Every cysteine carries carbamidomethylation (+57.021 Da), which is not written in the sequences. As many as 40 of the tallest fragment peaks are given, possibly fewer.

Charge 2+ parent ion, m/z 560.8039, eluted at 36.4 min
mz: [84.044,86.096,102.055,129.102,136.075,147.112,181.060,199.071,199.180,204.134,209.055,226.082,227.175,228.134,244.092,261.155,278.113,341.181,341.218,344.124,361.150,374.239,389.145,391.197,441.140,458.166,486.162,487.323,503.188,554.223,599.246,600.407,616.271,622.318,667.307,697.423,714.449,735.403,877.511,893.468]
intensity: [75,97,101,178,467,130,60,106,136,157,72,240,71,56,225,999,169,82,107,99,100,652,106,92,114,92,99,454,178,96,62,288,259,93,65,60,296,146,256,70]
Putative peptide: ENYNILIGGK (tentative); alternatively ENYNLLIGGK (tentative)
Assignments (first sequence):
- 84.044: imm. E-H2O
- 86.096: imm. L/I
- 102.055: a(1)
- 129.102: y(1)-H2O
- 136.075: imm. Y
- 147.112: y(1)
- 199.180: int. IL-CO
- 204.134: y(2)
- 226.082: b(2)-H2O
- 227.175: int. IL
- 228.134: int. NI
- 244.092: b(2)
- 261.155: y(3)
- 278.113: int. NY
- 341.218: int. NIL
- 374.239: y(4)
- 389.145: b(3)-H2O
- 391.197: int. YNI
- 487.323: y(5)
- 503.188: b(4)-H2O
- 600.407: y(6)
- 616.271: b(5)-H2O
- 697.423: y(7)-NH3
- 714.449: y(7)
- 877.511: y(8)

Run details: The sample was sourced from Prevotella intermedia ATCC 25611 = DSM 20706. Sample conditions: strain: ATCC 25611; medium: brain-heart infusion and tryptic soy broth with hemin, vitamin K and cysteine; time: 24 h growth. The digestion used trypsin. Spectrometer: Orbitrap Fusion Lumos.